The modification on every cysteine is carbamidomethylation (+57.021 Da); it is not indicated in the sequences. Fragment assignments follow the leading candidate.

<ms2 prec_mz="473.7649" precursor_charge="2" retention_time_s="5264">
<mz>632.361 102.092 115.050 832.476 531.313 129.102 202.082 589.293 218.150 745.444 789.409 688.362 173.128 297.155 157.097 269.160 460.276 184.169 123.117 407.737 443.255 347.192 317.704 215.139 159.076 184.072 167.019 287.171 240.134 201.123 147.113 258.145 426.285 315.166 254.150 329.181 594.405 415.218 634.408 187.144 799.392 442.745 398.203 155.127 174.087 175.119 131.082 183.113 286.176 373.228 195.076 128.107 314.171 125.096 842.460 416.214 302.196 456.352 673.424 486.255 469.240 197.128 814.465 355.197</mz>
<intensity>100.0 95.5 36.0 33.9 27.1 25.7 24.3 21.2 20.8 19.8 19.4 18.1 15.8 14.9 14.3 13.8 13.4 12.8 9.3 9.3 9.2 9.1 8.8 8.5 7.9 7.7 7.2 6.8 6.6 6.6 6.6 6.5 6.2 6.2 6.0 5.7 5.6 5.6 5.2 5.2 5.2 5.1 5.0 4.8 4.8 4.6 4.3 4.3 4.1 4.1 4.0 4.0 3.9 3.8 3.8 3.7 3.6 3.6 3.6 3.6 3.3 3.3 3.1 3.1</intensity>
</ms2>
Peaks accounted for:
147.113  y1 +K
218.150  y2 +A
347.192  y3 +E
460.276  y4 +L
531.313  y5 +A
632.361  y6 +T
745.444  y7 +I
373.228  y7++
832.476  y8 +S
115.050  b1 +[Carbamyl]-A
202.082  b2 +S
315.166  b3 +I
416.214  b4 +T
129.102  y1-H2O
201.123  y2-NH3
329.181  y3-H2O
443.255  y4-NH3
814.465  y8-H2O
407.737  y8-H2O++
184.072  b2-H2O
297.155  b3-H2O
398.203  b4-H2O
469.240  b5-H2O
174.087  a2
287.171  a3
187.144  IT-CO internal
197.128  IT-H2O internal
215.139  IT internal
286.176  ITA internal
314.171  ALE internal
415.218  TALE internal
Best candidate: [Carbamyl]-ASITALEAK
Est. probability: 0.99
Monoisotopic mass: 945.5131 Da
Precursor error: +2.3 ppm
Intensity explained: 56%
Cleavages seen: 8 of 8
From protein: Myosin-9 (MYH9, P35579)
Position in protein: 1807-1815
Measured neutral mass: 945.515 Da

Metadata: Species sampled: Homo sapiens. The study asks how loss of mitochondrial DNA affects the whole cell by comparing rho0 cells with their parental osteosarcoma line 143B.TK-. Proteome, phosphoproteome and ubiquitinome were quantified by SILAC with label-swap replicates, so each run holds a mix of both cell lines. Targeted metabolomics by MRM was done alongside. Conditions of this sample: material: cells; strain: 143B.TK- and its rho0 derivative (mixed); method: SILAC labelling, Q Exactive; silac mix: rho0 cells versus parental 143B.TK- cells. Protease used: trypsin. Fragmentation technique: HCD.